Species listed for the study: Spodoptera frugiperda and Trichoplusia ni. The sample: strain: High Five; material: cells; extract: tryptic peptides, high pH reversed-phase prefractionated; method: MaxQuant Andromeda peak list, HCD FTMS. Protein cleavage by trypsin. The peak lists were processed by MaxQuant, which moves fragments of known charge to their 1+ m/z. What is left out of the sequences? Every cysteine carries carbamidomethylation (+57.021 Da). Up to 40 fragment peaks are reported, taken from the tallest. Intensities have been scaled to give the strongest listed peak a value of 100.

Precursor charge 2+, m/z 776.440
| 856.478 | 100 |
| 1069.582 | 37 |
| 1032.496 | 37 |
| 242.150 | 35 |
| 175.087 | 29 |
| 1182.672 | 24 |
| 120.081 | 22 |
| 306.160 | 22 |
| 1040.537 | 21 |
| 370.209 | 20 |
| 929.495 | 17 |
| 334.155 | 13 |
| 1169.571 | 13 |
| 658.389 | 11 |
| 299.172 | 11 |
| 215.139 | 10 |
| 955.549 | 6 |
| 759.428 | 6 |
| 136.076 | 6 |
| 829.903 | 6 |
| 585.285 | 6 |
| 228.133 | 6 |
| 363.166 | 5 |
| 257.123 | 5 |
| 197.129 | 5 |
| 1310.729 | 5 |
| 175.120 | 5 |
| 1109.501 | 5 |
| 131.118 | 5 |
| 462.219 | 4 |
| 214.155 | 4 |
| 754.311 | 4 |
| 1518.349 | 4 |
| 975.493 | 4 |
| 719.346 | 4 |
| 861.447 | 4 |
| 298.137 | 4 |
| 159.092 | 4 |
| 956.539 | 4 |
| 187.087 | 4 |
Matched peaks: y4 (462.22), y7 +ALL (759.43), y8 +P (856.48), y9 +V (955.55), y10 +N (1069.58), y11 +I (1182.67), y12 +Q (1310.73), b2 +IQ (242.15), b3 +Q (370.21), a2 (214.16), internal VP (197.13), internal IN (228.13), internal QQ (257.12)
Peptide: IQQINVPALLDEAK
Est. probability: 0.99
Theoretical neutral mass: 1550.8668 Da
Matched intensity: 48%
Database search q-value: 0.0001
From protein: Uncharacterized protein LOC113496502 (LOC113496502, A0A7E5VT69)
Protein's organism: Trichoplusia ni
Precursor neutral mass: 1550.865 Da
Order not fixed by the main ion series: I1-Q2, A8-L10, D11-K14